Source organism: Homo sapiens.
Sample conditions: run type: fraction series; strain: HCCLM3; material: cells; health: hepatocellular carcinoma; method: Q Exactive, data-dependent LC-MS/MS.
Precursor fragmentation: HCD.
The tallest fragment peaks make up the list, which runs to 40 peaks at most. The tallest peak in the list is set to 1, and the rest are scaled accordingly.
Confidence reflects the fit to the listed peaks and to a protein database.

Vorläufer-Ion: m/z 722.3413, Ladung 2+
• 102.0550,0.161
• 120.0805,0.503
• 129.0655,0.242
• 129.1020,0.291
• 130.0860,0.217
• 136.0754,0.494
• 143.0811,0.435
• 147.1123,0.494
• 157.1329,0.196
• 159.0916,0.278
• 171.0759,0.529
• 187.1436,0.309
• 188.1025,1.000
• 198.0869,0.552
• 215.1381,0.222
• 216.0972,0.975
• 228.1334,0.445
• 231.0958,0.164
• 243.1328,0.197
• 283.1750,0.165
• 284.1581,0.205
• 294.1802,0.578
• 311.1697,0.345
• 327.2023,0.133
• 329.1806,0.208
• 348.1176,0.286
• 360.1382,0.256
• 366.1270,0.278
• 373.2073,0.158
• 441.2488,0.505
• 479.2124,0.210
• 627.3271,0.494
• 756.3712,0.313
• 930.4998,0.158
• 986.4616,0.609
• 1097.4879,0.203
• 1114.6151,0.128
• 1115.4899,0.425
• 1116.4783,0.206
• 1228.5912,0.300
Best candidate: NTLETEEWFFK [firm, 99%]
Molecular formula: C68H94N14O21
Calculated mass: 1442.6718 Da
Precursor mass error: -2.6 ppm
Organism: Homo sapiens
Peak labels:
• 102.0550,0.161 = Imm-E
• 120.0805,0.503 = Imm-F
• 129.0655,0.242 = n/a
• 129.1020,0.291 = y1-H2O
• 130.0860,0.217 = y1-NH3
• 136.0754,0.494 = n/a
• 143.0811,0.435 = n/a
• 147.1123,0.494 = y1
• 157.1329,0.196 = n/a
• 159.0916,0.278 = Imm-W
• 171.0759,0.529 = n/a
• 187.1436,0.309 = TL-CO internal
• 188.1025,1.000 = a2
• 198.0869,0.552 = b2-H2O
• 215.1381,0.222 = TL internal
• 216.0972,0.975 = b2
• 228.1334,0.445 = n/a
• 231.0958,0.164 = ET internal
• 243.1328,0.197 = LE internal
• 283.1750,0.165 = n/a
• 284.1581,0.205 = n/a
• 294.1802,0.578 = y2
• 311.1697,0.345 = b3-H2O
• 327.2023,0.133 = n/a
• 329.1806,0.208 = b3
• 348.1176,0.286 = n/a
• 360.1382,0.256 = ETE internal
• 366.1270,0.278 = n/a
• 373.2073,0.158 = n/a
• 441.2488,0.505 = y3
• 479.2124,0.210 = n/a
• 627.3271,0.494 = y4
• 756.3712,0.313 = y5
• 930.4998,0.158 = n/a
• 986.4616,0.609 = y7
• 1097.4879,0.203 = y8-H2O
• 1114.6151,0.128 = n/a
• 1115.4899,0.425 = n/a
• 1116.4783,0.206 = n/a
• 1228.5912,0.300 = y9